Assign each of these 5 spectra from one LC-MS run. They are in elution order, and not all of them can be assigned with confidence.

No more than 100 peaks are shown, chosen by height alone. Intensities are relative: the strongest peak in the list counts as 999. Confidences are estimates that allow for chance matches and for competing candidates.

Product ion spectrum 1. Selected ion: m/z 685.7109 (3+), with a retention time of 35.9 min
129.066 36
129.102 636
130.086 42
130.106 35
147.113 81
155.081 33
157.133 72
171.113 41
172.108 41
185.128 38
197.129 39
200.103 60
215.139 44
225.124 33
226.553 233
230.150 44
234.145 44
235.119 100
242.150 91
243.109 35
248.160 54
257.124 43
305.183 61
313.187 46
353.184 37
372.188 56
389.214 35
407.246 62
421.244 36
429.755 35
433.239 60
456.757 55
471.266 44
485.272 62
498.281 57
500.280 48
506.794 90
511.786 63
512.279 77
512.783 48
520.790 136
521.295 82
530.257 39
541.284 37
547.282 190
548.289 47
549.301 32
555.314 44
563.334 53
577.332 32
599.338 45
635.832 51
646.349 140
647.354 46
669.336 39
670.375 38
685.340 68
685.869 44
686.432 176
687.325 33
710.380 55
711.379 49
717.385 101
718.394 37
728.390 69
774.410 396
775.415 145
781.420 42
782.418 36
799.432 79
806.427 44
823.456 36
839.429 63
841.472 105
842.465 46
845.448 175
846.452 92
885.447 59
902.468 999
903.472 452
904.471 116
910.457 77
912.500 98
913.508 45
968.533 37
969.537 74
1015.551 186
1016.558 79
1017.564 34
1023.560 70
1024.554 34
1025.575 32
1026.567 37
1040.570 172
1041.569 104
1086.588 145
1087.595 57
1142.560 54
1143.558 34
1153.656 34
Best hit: KNEKVEIQAIGAGAVNQASK - almost certain
Precursor mass error: -0.6 ppm; Taxon: Fervidobacterium pennivorans; Precursor neutral mass: 2054.111 Da
Fragment assignments:
y1 +K	147.113
y2 +S	234.145
y3 +A	305.183
y4 +Q	433.239
y5 +N	547.282
y6 +V	646.349
y7 +A	717.385
y8 +G	774.410
y9 +A	845.448
y10 +G	902.468
y11 +I	1015.551
y12 +A	1086.588
b3 +KNE	372.188
b4 +K	500.280
b6 +VE	728.390
b7 +I	841.472
b7²⁺	421.244
b8 +Q	969.537
b8²⁺	485.272
b9 +A	1040.570
b9²⁺	520.790
b10 +I	1153.656
b10²⁺	577.332
y1-H2O	129.102
y1-NH3	130.086
y5-NH3	530.257
y10-NH3	885.447
b6-H2O	710.380
b9-H2O²⁺	511.786
b9-NH3²⁺	512.279
int. GA	129.066
int. AI-CO	157.133
int. IG	171.113
int. QA-CO	172.108
int. AI	185.128
int. QA	200.103
int. IQ	242.150
int. NQ	243.109
int. GAGA	257.124
int. IQA	313.187
y1-H2O 13C	130.106
b9-NH3²⁺ 13C	512.783
b9²⁺ 13C	521.295
y5 13C	548.289
y6 13C	647.354
b6-H2O 13C	711.379
y7 13C	718.394
y8 13C	775.415
y9 13C	846.452
y10 13C	903.472
y10 13C2	904.471
y11 13C	1016.558
y11 13C2	1017.564
b9 13C	1041.569
y12 13C	1087.595

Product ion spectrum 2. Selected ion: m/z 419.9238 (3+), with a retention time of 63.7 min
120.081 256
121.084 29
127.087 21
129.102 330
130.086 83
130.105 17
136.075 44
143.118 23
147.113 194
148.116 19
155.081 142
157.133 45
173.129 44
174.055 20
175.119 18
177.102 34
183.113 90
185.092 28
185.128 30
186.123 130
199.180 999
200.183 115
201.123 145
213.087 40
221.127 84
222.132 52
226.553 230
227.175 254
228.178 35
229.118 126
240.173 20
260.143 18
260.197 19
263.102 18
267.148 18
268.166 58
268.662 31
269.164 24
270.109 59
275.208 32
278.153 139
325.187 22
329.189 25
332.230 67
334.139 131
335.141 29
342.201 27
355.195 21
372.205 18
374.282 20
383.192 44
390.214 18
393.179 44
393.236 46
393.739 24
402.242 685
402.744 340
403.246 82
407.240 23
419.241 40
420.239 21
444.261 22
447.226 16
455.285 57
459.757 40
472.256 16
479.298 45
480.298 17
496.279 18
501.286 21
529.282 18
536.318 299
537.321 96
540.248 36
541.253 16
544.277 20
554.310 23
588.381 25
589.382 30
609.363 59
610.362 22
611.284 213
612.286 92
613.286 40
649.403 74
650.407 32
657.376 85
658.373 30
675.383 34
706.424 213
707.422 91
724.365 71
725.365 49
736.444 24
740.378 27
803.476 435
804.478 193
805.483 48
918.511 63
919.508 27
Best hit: LILDPGIGFGKK - more likely than not; alternatively LIIDPGIGFGKK - less likely
Precursor neutral mass: 1256.750 Da
Fragment assignments, taking the likeliest candidate:
y1 +K	147.113
y2 +K	275.208
y3 +G	332.230
y4 +F	479.298
y5 +G	536.318
y5²⁺	268.662
y6 +I	649.403
y7 +G	706.424
y8 +P	803.476
y8²⁺	402.242
y9 +D	918.511
y9²⁺	459.757
b2 +LI	227.175
b4 +LD	455.285
b6 +PG	609.363
y1-H2O	129.102
y1-NH3	130.086
a2	199.180
int. PG-CO	127.087
int. PG	155.081
int. DP-CO	185.092
int. GK	186.123
int. LD-CO	201.123
int. DP	213.087
int. LD	229.118
int. PGI	268.166
int. DPG	270.109
int. PGIG	325.187
int. ILD	342.201
int. LDPG	383.192
int. GFGK	390.214
int. PGIGF	472.256
imm(F)	120.081
imm(F) 13C	121.084
y1-H2O 13C	130.105
y1 13C	148.116
a2 13C	200.183
b2 13C	228.178
y8²⁺ 13C	402.744
y8²⁺ 13C2	403.246
y4 13C	480.298
y5 13C	537.321
b6 13C	610.362
y6 13C	650.407
y7 13C	707.422
y8 13C	804.478
y8 13C2	805.483
y9 13C	919.508
Apparently also in the isolation window: LLAFDMK, charge 2, m/z 419.23; its peaks: y2 278.153, y3 393.179, y4 540.248, y5 611.284, y6 724.365

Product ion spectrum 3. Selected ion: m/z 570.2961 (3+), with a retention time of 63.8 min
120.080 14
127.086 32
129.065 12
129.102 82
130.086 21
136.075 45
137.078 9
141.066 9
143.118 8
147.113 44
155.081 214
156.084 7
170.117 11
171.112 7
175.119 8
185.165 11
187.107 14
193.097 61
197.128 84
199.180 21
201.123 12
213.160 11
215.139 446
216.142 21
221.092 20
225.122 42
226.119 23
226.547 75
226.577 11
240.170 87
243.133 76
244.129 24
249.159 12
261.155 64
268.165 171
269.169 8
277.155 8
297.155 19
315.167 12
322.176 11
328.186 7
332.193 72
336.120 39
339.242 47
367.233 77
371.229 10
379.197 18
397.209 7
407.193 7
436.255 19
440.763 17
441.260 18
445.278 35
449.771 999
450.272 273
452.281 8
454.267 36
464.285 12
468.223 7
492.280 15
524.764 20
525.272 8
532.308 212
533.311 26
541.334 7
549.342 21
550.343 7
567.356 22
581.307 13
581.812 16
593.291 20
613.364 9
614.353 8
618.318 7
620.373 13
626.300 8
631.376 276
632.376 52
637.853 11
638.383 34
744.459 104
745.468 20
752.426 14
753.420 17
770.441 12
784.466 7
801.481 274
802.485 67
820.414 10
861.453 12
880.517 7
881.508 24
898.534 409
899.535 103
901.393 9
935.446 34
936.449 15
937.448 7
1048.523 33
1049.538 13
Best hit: GYDVIILDNLSHGHR - highly likely
Precursor mass error: -1.6 ppm; Taxon: Fervidobacterium pennivorans; Precursor neutral mass: 1707.866 Da
Fragment assignments:
y1 +R	175.119
y5	593.291
y5²⁺	297.155
y7 +NL	820.414
y8 +D	935.446
y8²⁺	468.223
y9 +L	1048.523
y9²⁺	524.764
y10²⁺ +I	581.307
y11²⁺ +I	637.853
b2 +GY	221.092
b3 +D	336.120
a2	193.097
imm(Y)	136.075
imm(Y) 13C	137.078
y10²⁺ 13C	581.812
y8 13C	936.449
y8 13C2	937.448
Apparently also in the isolation window: ELPGIVSIANK, charge 2, m/z 570.83; its peaks: y1 147.113, b2 243.133, y2 261.155, y3 332.193, b4 397.209, y4 445.278, y5 532.308, y6 631.376, y7 744.459, y8 801.481, b9 880.517, y9 898.534

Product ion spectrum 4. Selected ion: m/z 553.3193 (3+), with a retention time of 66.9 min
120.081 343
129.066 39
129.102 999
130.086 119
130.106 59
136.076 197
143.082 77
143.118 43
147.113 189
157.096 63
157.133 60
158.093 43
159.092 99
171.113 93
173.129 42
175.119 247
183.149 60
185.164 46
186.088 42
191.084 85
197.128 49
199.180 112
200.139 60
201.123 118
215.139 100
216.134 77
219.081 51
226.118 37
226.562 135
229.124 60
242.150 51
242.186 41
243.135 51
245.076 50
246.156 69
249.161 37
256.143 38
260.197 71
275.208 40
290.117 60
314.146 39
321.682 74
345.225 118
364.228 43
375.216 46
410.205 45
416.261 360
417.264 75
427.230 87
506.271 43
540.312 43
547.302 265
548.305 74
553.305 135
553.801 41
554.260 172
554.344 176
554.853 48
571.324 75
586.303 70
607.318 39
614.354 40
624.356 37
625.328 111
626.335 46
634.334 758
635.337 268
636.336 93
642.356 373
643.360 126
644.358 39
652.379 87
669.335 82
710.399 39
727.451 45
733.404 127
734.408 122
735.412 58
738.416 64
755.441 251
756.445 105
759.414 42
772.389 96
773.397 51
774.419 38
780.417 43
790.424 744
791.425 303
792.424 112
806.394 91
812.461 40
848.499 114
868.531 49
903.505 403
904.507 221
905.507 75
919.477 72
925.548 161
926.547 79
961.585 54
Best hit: SKLGANAILGVSMAVAR - almost certain
Precursor mass error: +0.9 ppm; Taxon: Fervidobacterium pennivorans; Precursor neutral mass: 1656.936 Da
Fragment assignments:
y1 +R	175.119
y2 +A	246.156
y3 +V	345.225
y4 +A	416.261
y5 +M	547.302
y6 +S	634.334
y7 +V	733.404
y8 +G	790.424
y9 +L	903.505
b2 +SK	216.134
b6	571.324
b7 +A	642.356
b7²⁺	321.682
b8 +I	755.441
b9 +L	868.531
b10 +G	925.548
y1-NH3	158.093
b7-NH3	625.328
b8-NH3	738.416
a8	727.451
int. GA	129.066
int. GV-CO	129.102
int. LG-CO	143.118
int. GV	157.096
int. LG	171.113
int. AN	186.088
int. SM-CO	191.084
int. SM	219.081
int. LGA	242.150
int. KL	242.186
int. SMA	290.117
int. GANA	314.146
int. GV-CO 13C	130.106
y4 13C	417.264
y5 13C	548.305
b7-NH3 13C	626.335
y6 13C	635.337
y6 13C2	636.336
b7 13C	643.360
b7 13C2	644.358
y7 13C	734.408
y7 13C2	735.412
b8 13C	756.445
y8 13C	791.425
y8 13C2	792.424
y9 13C	904.507
y9 13C2	905.507
b10 13C	926.547

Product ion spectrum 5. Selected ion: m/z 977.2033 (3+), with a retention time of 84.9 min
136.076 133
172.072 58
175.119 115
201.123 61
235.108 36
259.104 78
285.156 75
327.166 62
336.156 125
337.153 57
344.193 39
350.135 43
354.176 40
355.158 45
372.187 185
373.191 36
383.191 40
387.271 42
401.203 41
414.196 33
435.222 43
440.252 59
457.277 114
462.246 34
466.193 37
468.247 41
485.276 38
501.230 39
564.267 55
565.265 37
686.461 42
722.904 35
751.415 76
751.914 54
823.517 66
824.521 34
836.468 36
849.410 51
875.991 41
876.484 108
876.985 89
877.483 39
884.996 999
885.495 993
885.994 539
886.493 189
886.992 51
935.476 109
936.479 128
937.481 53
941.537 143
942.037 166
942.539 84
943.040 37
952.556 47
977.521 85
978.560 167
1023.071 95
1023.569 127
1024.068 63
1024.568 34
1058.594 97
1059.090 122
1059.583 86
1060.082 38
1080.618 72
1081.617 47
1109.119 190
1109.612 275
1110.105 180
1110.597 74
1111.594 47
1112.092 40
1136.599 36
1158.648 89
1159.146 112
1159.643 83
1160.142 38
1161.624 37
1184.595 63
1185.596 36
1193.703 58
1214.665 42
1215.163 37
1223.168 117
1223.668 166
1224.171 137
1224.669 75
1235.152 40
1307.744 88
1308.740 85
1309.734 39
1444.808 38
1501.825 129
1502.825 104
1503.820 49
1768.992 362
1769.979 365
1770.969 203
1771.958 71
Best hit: LSNGIEVTAYIPGIGHNLQEHSIVLVR - almost certain
Precursor mass error: +2.0 ppm; Taxon: Fervidobacterium pennivorans; Precursor neutral mass: 2928.588 Da
Fragment assignments:
y1 +R	175.119
y3 +LV	387.271
y6 +SIV	686.461
y7 +H	823.517
y8 +E	952.556
y9 +Q	1080.618
y10 +L	1193.703
y11 +N	1307.744
y12 +H	1444.808
y12²⁺	722.904
y13 +G	1501.825
y13²⁺	751.415
y15²⁺ +GI	836.468
y16 +P	1768.992
y16²⁺	884.996
y17²⁺ +I	941.537
y18²⁺ +Y	1023.071
y19²⁺ +A	1058.594
y20²⁺ +T	1109.119
y21²⁺ +V	1158.648
y22²⁺ +E	1223.168
b2 +LS	201.123
b4 +NG	372.187
b5 +I	485.276
b11	1161.624
y16-H2O²⁺	875.991
y16-NH3²⁺	876.484
y22-NH3²⁺	1214.665
b4-H2O	354.176
b4-NH3	355.158
b5-NH3	468.247
a4	344.193
a5	457.277
int. NG	172.072
int. AY	235.108
int. SNG	259.104
int. NGI	285.156
int. TAY	336.156
int. EVTA	401.203
int. NGIE	414.196
int. VTAY	435.222
int. PGIGH	462.246
imm(Y)	136.076
b4 13C	373.191
y13²⁺ 13C	751.914
y7 13C	824.521
y16-NH3²⁺ 13C	876.985
y16-NH3²⁺ 13C2	877.483
y16²⁺ 13C	885.495
y16²⁺ 13C2	885.994
y16²⁺ 13C3	886.493
y17²⁺ 13C	942.037
y17²⁺ 13C2	942.539
y17²⁺ 13C3	943.040
y18²⁺ 13C	1023.569
y18²⁺ 13C2	1024.068
y18²⁺ 13C3	1024.568
y19²⁺ 13C	1059.090
y19²⁺ 13C2	1059.583
y19²⁺ 13C3	1060.082
y9 13C	1081.617
y20²⁺ 13C	1109.612
y20²⁺ 13C2	1110.105
y20²⁺ 13C3	1110.597
y21²⁺ 13C	1159.146
y21²⁺ 13C2	1159.643
y21²⁺ 13C3	1160.142
y22-NH3²⁺ 13C	1215.163
y22²⁺ 13C	1223.668
y22²⁺ 13C2	1224.171
y22²⁺ 13C3	1224.669
y11 13C	1308.740
y11 13C2	1309.734
y13 13C	1502.825
y13 13C2	1503.820

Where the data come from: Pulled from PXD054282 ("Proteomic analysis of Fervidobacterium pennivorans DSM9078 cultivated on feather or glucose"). Sample: Fervidobacterium pennivorans DSM 9078. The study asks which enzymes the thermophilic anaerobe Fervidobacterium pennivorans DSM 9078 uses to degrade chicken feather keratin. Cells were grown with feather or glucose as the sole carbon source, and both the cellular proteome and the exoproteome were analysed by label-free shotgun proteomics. Sample conditions: strain: DSM 9078; genome: CP003260. The protease used was trypsin. Note that the instrument was Orbitrap Exploris 480.